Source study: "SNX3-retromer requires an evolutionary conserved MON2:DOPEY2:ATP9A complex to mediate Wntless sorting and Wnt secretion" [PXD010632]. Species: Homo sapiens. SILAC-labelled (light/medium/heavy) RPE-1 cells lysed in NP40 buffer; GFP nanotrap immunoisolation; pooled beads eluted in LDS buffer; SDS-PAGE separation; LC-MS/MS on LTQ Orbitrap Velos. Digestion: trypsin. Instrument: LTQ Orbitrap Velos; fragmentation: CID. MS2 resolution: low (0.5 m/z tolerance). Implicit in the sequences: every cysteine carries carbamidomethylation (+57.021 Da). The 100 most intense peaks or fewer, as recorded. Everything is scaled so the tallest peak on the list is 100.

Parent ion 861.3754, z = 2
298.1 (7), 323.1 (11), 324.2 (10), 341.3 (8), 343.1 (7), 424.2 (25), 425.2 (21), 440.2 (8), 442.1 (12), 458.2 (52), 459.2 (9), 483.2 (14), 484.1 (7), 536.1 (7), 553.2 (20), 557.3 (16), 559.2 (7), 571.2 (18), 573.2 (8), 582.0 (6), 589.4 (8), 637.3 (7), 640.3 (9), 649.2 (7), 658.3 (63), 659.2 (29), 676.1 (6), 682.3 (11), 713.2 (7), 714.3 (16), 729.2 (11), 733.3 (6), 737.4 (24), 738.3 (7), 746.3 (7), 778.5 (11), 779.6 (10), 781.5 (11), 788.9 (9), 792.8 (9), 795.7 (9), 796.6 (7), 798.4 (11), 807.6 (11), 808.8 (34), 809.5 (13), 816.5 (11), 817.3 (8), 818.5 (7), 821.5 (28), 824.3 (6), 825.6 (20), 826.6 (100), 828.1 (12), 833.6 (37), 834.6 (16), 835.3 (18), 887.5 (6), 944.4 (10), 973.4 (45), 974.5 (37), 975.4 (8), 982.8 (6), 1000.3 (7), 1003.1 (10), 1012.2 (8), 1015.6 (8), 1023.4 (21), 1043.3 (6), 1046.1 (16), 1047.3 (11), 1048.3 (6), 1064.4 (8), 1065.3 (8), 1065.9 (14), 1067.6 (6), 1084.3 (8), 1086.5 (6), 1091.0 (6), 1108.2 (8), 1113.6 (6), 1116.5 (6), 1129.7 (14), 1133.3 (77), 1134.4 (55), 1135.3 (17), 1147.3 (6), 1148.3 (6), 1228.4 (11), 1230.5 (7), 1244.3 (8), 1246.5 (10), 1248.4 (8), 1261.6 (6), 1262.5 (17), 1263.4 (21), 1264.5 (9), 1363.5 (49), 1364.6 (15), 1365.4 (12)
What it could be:
1. ETQTECEWTVDTSK(+8.01) (firm, 99%)
Modifications: a heavy SILAC label on K14 | Elemental formula: C64[13C]6H108N16[15N]2O30S | Monoisotopic mass: 1720.7341 Da | Matched intensity: 34% | Cleavages seen: 9 of 13 | Observed mass: 1720.736 Da
Identified fragments:
| m/z | ion |
|---|---|
| 343.1 | y3 |
| 442.1 | b4-H2O |
| 458.2 | y4 |
| 459.2 | y4 iso1 |
| 557.3 | y5 |
| 571.2 | b5-H2O |
| 640.3 | y6-H2O |
| 658.3 | y6 |
| 659.2 | y6 iso1 |
| 682.3 | y11^2+ |
| 746.3 | y12^2+ |
| 973.4 | y8 |
| 1064.4 | b8 |
| 1133.3 | y9 |
| 1134.4 | y9 iso1 |
| 1147.3 | b9-H2O |
| 1246.5 | b10-H2O |
| 1262.5 | y10 |
| 1363.5 | y11 |
| 1364.6 | y11 iso1 |